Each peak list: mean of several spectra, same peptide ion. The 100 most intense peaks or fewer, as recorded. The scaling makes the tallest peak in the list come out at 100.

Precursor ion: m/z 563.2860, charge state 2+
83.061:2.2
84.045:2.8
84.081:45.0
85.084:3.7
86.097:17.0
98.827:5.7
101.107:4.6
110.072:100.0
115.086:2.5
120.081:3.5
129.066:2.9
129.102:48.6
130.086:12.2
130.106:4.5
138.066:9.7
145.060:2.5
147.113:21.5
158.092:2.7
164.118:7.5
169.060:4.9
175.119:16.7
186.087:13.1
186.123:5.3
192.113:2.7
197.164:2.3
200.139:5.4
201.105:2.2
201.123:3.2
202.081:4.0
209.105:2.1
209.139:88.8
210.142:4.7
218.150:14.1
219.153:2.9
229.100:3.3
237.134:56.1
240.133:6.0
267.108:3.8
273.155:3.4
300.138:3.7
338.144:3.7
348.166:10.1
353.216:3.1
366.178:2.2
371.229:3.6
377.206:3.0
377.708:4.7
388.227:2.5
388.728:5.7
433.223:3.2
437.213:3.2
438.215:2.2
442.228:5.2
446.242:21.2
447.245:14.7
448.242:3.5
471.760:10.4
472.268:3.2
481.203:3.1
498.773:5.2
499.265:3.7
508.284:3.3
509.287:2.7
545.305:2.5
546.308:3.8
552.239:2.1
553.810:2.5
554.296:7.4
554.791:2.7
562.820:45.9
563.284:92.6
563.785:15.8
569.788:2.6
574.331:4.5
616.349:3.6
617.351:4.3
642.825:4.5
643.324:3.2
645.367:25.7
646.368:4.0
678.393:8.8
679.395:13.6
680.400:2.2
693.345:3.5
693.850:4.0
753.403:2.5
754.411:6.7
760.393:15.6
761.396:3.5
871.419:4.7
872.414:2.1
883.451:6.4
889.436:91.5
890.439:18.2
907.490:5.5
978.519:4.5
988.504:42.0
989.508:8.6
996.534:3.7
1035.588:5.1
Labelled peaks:
ion	m/z
imm. E-18	84.045
imm. L/I	86.097
imm. H	110.072
y1-17	158.092
y1	175.119
internal-AN	186.087
a2	209.139
a2 13C	210.142
b2	237.134
b3-18	348.166
b3	366.178
b4	481.203
b5	552.239
precursor^2	563.284
precursor^2 13C	563.785
y5	574.331
y6	645.367
y6 13C	646.368
y7	760.393
y7 13C	761.396
y8-18	871.419
y8-18 13C	872.414
y8	889.436
y8 13C	890.439
y9	988.504
y9 13C	989.508
Ranked matches:
#1 HVEDAANTLR (secure, 99%)
Mods: none | Calculated mass: 1124.5574 Da | Intensity explained: 56% | Cleavages seen: 6 of 9 | From protein: D-tagatose-1,6-bisphosphate aldolase subunit GatZ (gatZ, P0C8J8) | Residues: 189-198 | Species: Escherichia coli

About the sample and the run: Sample from Escherichia coli. Note that fragmentation was by HCD.